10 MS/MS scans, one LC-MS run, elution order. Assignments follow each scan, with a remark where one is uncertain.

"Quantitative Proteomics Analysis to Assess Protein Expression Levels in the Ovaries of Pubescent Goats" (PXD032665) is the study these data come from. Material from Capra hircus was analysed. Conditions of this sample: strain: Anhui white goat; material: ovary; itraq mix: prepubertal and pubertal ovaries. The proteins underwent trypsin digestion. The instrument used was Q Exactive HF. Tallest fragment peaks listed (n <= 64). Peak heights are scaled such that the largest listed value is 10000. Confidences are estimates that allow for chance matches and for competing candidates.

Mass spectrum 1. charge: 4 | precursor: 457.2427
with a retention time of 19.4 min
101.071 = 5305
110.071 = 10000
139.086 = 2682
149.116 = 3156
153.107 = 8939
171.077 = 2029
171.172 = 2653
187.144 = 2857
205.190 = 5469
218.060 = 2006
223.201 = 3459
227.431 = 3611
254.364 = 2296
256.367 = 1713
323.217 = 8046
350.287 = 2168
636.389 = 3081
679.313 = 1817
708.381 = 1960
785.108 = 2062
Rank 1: unassigned
Neutral mass: 1824.942 Da

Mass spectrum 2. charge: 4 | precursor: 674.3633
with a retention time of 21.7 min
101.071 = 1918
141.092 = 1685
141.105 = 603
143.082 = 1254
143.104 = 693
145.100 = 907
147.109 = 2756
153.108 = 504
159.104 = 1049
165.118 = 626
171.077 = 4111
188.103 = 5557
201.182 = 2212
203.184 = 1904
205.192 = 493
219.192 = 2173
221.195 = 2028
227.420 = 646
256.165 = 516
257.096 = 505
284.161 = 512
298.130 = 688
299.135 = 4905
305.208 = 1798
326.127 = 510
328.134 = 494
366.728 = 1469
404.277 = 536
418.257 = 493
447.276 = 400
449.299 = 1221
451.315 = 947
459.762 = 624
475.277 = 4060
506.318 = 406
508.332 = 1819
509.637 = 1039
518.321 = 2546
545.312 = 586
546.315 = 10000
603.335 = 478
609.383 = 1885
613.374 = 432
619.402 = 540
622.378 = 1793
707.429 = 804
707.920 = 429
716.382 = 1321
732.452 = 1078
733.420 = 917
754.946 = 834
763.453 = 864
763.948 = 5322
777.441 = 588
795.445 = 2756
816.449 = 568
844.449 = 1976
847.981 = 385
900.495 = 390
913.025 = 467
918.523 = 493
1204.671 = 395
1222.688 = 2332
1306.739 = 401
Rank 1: none found
Neutral mass: 2693.424 Da

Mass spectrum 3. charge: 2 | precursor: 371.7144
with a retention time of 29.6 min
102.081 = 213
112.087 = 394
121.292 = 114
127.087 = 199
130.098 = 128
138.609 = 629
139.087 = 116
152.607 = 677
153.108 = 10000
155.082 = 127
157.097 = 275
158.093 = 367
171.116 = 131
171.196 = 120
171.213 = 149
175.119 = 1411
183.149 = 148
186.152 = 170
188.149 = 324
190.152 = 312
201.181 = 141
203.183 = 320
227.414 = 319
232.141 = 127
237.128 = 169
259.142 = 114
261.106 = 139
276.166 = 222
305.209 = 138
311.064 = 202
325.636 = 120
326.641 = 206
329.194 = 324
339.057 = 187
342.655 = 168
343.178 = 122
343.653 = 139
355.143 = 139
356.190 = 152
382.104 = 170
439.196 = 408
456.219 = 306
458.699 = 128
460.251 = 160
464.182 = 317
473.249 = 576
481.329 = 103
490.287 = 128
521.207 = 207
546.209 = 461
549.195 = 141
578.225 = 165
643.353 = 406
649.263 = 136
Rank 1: unknown
Neutral mass: 741.414 Da

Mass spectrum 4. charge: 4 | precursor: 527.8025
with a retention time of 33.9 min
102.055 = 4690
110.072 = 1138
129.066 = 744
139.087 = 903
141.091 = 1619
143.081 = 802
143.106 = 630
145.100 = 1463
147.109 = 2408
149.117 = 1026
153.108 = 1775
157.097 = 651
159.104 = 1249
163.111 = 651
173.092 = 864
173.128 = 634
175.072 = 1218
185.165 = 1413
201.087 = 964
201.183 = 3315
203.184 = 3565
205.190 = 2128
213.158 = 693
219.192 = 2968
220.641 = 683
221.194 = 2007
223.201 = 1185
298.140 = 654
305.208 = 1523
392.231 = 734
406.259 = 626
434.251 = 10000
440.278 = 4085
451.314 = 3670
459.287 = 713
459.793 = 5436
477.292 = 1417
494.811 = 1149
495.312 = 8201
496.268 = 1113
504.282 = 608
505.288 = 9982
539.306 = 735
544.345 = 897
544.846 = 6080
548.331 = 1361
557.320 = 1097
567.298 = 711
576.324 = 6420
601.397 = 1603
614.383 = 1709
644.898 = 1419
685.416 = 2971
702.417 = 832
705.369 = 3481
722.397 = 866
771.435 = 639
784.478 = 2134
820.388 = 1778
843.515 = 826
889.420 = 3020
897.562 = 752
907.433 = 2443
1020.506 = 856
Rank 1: unassigned
Neutral mass: 2107.181 Da

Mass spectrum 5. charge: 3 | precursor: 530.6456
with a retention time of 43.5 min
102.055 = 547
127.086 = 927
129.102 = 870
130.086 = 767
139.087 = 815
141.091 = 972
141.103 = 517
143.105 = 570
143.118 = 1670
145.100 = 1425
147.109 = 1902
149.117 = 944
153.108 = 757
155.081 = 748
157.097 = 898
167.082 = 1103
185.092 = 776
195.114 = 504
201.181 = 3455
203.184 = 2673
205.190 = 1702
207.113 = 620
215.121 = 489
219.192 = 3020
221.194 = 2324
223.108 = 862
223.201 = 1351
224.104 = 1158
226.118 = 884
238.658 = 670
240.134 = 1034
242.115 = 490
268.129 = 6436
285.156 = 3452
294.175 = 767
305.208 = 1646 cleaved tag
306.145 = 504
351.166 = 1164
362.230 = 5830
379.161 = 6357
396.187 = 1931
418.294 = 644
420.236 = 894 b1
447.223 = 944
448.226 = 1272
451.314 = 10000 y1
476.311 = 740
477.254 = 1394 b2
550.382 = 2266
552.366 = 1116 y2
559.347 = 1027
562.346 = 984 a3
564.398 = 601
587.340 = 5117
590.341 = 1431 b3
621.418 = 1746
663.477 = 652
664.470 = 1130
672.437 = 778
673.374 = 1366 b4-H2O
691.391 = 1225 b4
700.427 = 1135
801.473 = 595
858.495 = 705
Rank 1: (itraq8)-DGLTISFTK(itraq8)
Reliability: 0.75
Neutral mass: 1588.915 Da

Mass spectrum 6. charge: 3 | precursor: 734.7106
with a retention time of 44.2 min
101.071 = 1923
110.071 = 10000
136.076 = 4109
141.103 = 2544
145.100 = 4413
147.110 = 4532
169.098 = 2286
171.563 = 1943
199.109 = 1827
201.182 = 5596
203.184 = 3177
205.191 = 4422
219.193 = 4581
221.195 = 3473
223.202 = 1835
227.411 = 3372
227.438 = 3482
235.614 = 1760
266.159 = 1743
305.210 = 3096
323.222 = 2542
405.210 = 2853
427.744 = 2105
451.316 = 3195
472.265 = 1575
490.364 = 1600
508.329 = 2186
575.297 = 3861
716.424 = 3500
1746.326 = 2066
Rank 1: no peptide assigned
Neutral mass: 2201.110 Da

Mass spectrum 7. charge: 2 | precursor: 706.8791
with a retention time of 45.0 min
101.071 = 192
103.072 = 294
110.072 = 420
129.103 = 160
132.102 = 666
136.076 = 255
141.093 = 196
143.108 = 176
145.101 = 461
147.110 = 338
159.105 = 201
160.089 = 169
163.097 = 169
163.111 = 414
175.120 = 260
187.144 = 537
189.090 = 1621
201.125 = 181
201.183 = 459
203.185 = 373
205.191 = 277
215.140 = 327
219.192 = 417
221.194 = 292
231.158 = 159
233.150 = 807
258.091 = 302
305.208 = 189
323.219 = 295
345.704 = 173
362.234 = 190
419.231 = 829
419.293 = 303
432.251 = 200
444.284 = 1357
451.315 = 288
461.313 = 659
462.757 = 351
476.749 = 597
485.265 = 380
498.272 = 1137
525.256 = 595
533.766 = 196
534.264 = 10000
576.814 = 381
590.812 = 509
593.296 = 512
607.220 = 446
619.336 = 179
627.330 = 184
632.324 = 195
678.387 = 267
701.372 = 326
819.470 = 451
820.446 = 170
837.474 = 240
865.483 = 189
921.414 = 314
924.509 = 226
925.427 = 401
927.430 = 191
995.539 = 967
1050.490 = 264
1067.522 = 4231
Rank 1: none found
Neutral mass: 1411.744 Da

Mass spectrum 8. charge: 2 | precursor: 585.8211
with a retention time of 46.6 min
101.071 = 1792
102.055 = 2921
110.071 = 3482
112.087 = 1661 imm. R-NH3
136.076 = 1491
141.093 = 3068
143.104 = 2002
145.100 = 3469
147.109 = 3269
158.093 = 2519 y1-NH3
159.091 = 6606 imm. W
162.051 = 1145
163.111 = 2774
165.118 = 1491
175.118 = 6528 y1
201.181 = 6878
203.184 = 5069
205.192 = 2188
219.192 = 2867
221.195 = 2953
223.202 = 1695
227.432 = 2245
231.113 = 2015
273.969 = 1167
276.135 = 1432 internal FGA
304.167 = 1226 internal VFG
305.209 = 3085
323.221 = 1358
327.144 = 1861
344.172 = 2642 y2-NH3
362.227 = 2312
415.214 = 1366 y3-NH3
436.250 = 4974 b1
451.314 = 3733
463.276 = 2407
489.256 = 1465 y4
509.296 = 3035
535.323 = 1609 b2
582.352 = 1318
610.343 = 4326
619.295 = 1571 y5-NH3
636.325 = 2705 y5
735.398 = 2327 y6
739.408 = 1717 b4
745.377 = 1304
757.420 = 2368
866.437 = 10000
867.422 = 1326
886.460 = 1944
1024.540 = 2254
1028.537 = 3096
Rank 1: (itraq8)-MVFGAWR
Reliability: 0.75
Neutral mass: 1169.628 Da

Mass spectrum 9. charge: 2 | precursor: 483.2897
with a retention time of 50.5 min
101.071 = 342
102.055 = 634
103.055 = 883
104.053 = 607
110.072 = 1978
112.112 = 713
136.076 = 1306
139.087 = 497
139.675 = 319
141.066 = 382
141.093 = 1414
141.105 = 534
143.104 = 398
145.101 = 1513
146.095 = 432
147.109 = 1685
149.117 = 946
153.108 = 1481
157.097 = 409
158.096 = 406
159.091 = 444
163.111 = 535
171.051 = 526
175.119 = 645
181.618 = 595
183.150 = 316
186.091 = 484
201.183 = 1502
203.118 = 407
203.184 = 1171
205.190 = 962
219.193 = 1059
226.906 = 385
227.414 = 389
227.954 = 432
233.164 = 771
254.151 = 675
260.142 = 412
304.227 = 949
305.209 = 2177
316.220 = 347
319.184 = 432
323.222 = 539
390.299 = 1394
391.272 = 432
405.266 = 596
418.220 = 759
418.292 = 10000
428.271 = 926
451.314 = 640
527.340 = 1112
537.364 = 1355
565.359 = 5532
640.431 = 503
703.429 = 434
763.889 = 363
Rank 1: no confident match
Neutral mass: 964.565 Da

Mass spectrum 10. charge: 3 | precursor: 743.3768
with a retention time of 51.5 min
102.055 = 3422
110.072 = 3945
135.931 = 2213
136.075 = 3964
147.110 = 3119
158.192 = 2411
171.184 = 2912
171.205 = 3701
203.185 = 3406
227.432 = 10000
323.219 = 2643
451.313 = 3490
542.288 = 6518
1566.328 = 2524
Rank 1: not identified
Neutral mass: 2227.109 Da